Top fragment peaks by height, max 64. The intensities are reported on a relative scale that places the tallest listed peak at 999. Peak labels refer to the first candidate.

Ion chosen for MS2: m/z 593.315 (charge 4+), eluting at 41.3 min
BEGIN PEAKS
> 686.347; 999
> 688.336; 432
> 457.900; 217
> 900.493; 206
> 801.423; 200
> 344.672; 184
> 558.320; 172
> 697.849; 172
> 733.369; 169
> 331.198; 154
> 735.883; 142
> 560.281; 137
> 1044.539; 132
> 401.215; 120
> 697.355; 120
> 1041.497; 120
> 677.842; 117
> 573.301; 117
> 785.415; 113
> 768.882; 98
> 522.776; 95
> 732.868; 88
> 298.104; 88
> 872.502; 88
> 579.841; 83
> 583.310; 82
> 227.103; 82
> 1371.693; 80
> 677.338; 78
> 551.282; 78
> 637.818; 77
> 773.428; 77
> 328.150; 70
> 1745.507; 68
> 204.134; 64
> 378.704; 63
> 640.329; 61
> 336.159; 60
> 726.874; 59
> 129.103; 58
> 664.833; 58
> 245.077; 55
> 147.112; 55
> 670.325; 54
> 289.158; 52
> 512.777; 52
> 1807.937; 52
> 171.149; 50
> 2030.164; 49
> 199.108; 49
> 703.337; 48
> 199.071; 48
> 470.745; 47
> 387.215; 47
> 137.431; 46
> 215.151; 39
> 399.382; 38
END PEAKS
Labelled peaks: 147.112: y1 | 331.198: y3 | 1044.539: y10 | 522.776: y10++ | 573.301: y11++ | 637.818: y12++ | 1371.693: y13 | 686.347: y13++ | 457.900: y13+++ | 735.883: y14++ | 785.415: y15++ | 560.281: b5 | 688.336: b6 | 344.672: b6++ | 801.423: b7 | 401.215: b7++ | 900.493: b8 | 129.103: y1-H2O | 677.338: y13-H2O++ | 677.842: y13-NH3++ | 726.874: y14-H2O++ | 670.325: b6-H2O | 336.159: b6-NH3++ | 773.428: a7 | 199.108: int TP | 227.103: int PE | 328.150: int PET
Best candidate: TRSSQQLVVPETPQRSSGTPSK
Confidence in the match: 90%
Mods: none | Chemical formula: C98H168N32O36 | Theoretical neutral mass: 2369.2299 Da | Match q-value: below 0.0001 | From protein: DNA replication licensing factor MCM4 (LOC113503128, A0A7E5WIZ7) | Position in protein: 23-44 | Neutral mass: 2369.231 Da | Residues whose order the peaks leave open: T1-Q5, P13-T19, P20-S21

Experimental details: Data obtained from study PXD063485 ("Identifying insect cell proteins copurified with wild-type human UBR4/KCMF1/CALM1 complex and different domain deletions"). Sample source (organism): Trichoplusia ni. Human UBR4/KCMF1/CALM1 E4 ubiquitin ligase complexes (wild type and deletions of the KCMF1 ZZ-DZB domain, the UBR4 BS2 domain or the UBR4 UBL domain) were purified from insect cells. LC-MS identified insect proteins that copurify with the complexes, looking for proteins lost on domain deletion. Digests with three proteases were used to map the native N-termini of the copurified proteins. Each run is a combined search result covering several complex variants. The digest was prepared with trypsin. Fragment spectra were generated by HCD and measured on Orbitrap Exploris 480.